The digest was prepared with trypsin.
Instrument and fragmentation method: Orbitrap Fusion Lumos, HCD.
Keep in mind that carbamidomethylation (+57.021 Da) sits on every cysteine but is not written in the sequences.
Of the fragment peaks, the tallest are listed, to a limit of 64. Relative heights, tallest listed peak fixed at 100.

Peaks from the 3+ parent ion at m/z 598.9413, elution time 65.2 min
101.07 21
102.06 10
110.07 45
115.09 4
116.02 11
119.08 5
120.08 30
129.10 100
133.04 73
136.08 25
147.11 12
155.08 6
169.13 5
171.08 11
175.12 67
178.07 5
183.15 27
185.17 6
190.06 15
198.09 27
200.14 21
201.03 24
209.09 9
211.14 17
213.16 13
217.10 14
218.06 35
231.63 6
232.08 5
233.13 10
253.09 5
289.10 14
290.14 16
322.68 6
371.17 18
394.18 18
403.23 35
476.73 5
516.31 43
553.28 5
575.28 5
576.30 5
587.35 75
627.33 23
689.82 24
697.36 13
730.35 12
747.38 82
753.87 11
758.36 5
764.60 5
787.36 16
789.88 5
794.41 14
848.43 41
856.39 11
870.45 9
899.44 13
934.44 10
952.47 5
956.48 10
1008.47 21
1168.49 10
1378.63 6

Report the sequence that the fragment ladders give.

The precursor at m/z 598.9413, charge 3+, has a neutral mass of 1793.802 Da.

From the C-terminus, the y series, with water plus one proton (19.018) as its origin:
y1 175.12: +156.10 = R
y2 290.14: +115.02 = D
y3 403.23: +113.09 = L/I
y4 516.31: +113.08 = L/I
y5 587.35: +71.04 = A
y6 747.38: +160.03 = C(+57.02)
y7 848.43: +101.05 = T
y8 1008.47: +160.04 = C(+57.02)
y9 1168.49: +160.02 = C(+57.02)
y11 1378.63: +210.14 = possibly L/I + P (order not shown)
Delta mass, final y ion to intact peptide (MH+): 416.18 = an unresolved gap

b ladder, read from the N-terminal end, beginning with a proton (1.007):
b2 218.06: +217.05 = possibly C(+57.02) + G (order not shown)
b3 289.10: +71.04 = A
b 627.33: +338.23 = an unresolved gap
b 787.36: +160.03 = C(+57.02)

The complement of y 1378.63 lies 128.09 from b 289.10: K

Reading, N- to C-terminus: (217.05 Da)AK(210.14 Da)CCTCALLDR (unresolved stretches are given as masses). L = Leu or Ile.

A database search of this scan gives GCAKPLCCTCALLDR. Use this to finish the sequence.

GC(+57.02) accounts for the 217.05 gap (calc. 217.052).
PL accounts for the 210.14 gap (calc. 210.137).
The peptide's calculated mass is 1793.805 Da.

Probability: 99%
Peak annotations:
y1	175.12
y2	290.14
y3	403.23
y4	516.31
y5	587.35
y6	747.38
y7	848.43
y8	1008.47
y9	1168.49
y11	1378.63
y11++	689.82
y12++	753.87
b2	218.06
b3	289.10
b6	627.33
b7	787.36
b7++	394.18
y6-NH3	730.35
a2	190.06
internal-PL-CO	183.15
internal-AK	200.14
internal-PL	211.14
internal-CA	232.08
internal-PLC	371.17
Imm-C(cam)	133.04